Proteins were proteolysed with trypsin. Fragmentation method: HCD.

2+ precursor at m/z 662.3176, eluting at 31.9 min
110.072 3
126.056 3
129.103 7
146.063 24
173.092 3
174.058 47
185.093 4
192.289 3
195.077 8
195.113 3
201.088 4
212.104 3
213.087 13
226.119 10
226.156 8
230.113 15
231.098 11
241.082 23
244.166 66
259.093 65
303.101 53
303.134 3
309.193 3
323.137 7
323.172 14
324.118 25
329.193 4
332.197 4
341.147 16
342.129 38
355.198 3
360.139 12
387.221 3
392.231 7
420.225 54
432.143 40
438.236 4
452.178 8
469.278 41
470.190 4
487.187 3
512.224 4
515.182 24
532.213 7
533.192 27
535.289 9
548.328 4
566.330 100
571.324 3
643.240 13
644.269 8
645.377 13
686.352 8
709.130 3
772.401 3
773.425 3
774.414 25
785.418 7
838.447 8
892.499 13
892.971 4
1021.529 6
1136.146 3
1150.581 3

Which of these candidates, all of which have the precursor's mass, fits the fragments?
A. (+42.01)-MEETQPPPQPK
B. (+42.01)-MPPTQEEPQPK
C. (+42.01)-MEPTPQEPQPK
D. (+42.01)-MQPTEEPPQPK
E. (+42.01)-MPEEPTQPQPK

A, (+42.01)-MEETQPPPQPK.

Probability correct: 0.99
Labelled peaks:
129.103  y1-H2O
146.063  a1
174.058  b1
195.113  int PP
212.104  int TQ-H2O
213.087  int ET-H2O
226.119  int QP
226.156  y2-H2O
230.113  int TQ
231.098  int ET
241.082  int EE-H2O
244.166  y2
259.093  int EE
303.101  b2
323.172  int QPP
332.197  y6^2
342.129  int EET-H2O
355.198  y3-NH3
360.139  int EET
420.225  int QPPP
432.143  b3
438.236  y8-NH3^2
469.278  y4
515.182  b4-H2O
533.192  b4
566.330  y5
643.240  b5-H2O
774.414  y7-NH3
1021.529  y9
1150.581  y10